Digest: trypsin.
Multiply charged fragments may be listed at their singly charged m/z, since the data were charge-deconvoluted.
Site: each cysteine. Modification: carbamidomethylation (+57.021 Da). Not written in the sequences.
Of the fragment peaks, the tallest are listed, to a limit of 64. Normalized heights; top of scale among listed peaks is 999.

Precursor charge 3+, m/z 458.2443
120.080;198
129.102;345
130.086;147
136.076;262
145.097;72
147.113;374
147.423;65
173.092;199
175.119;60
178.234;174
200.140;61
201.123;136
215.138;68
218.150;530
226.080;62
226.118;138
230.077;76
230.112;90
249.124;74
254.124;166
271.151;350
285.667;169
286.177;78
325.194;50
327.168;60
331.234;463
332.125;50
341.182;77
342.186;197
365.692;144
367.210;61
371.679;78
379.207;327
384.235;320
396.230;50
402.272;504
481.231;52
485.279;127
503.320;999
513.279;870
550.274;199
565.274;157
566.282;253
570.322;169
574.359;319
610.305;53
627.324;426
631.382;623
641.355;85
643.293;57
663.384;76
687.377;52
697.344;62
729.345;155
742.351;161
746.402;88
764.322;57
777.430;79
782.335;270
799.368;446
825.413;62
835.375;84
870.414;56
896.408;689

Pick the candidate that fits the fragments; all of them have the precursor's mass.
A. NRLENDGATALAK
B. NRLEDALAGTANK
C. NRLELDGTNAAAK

Which one? A, NRLENDGATALAK. Count of matched b and y ions: 16 for A, 4 for B and 6 for C.

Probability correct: 99%
Peak labels:
129.102: y_1-H2O
130.086: y_1-NH3
145.097: internal AT-CO
147.113: y_1
173.092: internal AT
200.140: y_2-H2O
201.123: y_2-NH3
218.150: y_2
230.077: internal ND
230.112: internal GAT
254.124: b_2-NH3
271.151: b_2
286.177: internal TAL
331.234: y_3
367.210: b_3-NH3
371.679: b_6²⁺
384.235: b_3
402.272: y_4
503.320: y_5
513.279: b_4
574.359: y_6
610.305: b_5-NH3
627.324: b_5
631.382: y_7
742.351: b_6
746.402: y_8
782.335: b_7-NH3
799.368: b_7
870.414: b_8